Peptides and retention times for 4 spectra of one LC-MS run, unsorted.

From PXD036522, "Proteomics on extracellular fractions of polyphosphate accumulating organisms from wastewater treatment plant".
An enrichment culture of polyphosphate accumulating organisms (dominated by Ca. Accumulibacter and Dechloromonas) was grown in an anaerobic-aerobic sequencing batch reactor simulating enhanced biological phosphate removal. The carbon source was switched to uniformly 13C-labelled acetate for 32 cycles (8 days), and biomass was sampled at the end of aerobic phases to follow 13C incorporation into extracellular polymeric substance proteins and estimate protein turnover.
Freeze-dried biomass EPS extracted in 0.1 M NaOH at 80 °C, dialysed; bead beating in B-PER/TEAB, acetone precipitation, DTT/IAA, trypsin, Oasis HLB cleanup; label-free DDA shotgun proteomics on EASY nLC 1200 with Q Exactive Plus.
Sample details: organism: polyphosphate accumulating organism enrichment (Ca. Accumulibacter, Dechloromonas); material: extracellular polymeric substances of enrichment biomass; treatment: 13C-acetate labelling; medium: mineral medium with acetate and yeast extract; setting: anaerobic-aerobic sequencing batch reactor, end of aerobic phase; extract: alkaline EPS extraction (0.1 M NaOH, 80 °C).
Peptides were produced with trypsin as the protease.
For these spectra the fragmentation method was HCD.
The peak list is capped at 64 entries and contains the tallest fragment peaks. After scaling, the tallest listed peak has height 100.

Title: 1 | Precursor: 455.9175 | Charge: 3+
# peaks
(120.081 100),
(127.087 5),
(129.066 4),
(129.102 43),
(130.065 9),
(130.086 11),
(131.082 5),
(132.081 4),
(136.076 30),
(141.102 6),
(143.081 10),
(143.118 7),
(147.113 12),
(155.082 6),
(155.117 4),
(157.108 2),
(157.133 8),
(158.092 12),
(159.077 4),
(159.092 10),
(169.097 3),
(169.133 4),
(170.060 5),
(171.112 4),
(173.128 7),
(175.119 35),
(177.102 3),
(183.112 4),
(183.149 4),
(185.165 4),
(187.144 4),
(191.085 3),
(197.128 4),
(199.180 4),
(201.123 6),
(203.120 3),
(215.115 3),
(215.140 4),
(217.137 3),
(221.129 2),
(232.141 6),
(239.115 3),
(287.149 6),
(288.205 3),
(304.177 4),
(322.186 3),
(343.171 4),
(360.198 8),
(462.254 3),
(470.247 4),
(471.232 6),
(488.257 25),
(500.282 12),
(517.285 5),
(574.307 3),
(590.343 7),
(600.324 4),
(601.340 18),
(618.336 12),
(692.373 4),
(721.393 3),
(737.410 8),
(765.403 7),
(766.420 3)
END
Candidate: FRVNTFIQQGR
Probability correct: 99%
Other candidates: none close
Peaks accounted for: 120.081: imm(F), 157.108: y1-H2O, 158.092: y1-NH3, 175.119: y1, 215.115: y2-NH3, 232.141: y2, 287.149: b2-NH3, 304.177: b2, 343.171: y3-NH3, 360.198: y3, 470.247: y4-H2O, 471.232: y4-NH3, 488.257: y4, 517.285: b4, 590.343: a5, 600.324: b5-H2O, 601.340: y5, 618.336: b5, 737.410: a6, 765.403: b6
Retention time: 22.0 min

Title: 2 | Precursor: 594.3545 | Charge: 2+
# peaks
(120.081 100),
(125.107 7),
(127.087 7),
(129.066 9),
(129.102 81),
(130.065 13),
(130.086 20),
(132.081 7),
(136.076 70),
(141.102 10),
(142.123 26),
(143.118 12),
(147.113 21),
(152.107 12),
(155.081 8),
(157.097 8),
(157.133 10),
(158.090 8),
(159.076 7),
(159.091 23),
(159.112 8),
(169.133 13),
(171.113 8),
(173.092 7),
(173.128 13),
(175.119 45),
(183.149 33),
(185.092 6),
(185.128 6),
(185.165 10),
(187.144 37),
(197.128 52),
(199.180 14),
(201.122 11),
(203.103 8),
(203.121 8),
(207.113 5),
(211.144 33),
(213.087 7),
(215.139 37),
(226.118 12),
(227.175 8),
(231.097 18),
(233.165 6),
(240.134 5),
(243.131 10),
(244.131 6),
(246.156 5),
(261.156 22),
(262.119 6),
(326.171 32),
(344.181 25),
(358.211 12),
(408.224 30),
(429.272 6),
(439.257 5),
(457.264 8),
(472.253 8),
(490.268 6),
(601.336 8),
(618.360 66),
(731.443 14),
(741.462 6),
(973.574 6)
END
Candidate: LTEIIPIFNK
Probability correct: 99%
Other candidates: none close
Peaks accounted for: 120.081: imm(F), 129.102: y1-H2O, 130.086: y1-NH3, 147.113: y1, 183.149: internal IP-CO, 187.144: a2, 197.128: b2-H2O, 199.180: internal II-CO, 203.103: internal TE-CO, 211.144: internal IP, 213.087: internal TE-H2O, 215.139: b2, 227.175: internal II, 231.097: internal TE, 244.131: y2-NH3, 261.156: y2, 262.119: internal FN, 326.171: b3-H2O, 344.181: b3, 358.211: internal PIF, 408.224: y3, 429.272: a4, 439.257: b4-H2O, 457.264: b4, 472.253: internal PIFN, 601.336: y5-NH3, 618.360: y5, 731.443: y6, 973.574: y8
Retention time: 34.6 min

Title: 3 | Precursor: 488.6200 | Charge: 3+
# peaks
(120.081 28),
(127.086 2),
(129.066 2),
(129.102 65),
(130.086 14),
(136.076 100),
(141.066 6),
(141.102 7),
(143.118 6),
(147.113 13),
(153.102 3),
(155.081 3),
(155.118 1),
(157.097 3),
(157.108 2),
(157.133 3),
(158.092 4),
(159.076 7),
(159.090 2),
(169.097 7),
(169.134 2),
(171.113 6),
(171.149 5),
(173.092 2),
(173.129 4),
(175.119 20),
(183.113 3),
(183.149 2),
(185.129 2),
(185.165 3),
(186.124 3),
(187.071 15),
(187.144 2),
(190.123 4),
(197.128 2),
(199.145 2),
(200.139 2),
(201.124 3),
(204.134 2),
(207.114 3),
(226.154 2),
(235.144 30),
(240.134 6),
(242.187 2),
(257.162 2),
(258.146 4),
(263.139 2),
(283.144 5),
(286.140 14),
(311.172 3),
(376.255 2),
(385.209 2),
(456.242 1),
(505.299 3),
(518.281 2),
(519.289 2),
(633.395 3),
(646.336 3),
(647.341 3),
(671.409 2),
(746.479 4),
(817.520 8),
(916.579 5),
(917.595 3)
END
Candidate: YVGEVVAIKETKK
Probability correct: 99%
Other candidates: none close
Peaks accounted for: 129.102: y1-H2O, 130.086: y1-NH3, 136.076: imm(Y), 147.113: y1, 235.144: a2, 263.139: b2, 286.140: internal VGE, 376.255: y3, 385.209: internal VGEV, 505.299: y4, 633.395: y5, 647.341: b6, 746.479: y6, 817.520: y7, 916.579: y8
Retention time: 13.6 min

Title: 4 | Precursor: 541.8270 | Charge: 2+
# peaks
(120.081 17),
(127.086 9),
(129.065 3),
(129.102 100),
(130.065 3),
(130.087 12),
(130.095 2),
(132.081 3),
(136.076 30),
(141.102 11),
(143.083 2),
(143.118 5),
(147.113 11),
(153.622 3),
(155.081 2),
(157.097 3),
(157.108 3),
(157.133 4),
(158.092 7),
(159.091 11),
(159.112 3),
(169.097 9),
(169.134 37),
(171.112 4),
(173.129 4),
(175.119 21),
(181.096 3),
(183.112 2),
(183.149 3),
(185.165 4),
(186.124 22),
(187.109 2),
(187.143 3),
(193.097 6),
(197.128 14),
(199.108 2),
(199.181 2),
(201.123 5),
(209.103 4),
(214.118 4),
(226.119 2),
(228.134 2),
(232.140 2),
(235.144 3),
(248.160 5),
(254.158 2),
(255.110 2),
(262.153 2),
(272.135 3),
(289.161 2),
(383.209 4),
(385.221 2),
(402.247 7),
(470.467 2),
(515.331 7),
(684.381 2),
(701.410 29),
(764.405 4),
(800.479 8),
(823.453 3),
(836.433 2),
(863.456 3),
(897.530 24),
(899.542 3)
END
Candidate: GKPVWIINR
Probability correct: 99%
Other candidates: none close
Peaks accounted for: 157.108: y1-H2O, 158.092: y1-NH3, 159.091: imm(W), 169.097: b2-NH3, 175.119: y1, 183.112: b4-NH3²⁺, 186.124: b2, 272.135: y2-NH3, 289.161: y2, 383.209: internal PVW, 385.221: y3-NH3, 402.247: y3, 515.331: y4, 684.381: y5-NH3, 701.410: y5, 800.479: y6, 897.530: y7
Retention time: 18.9 min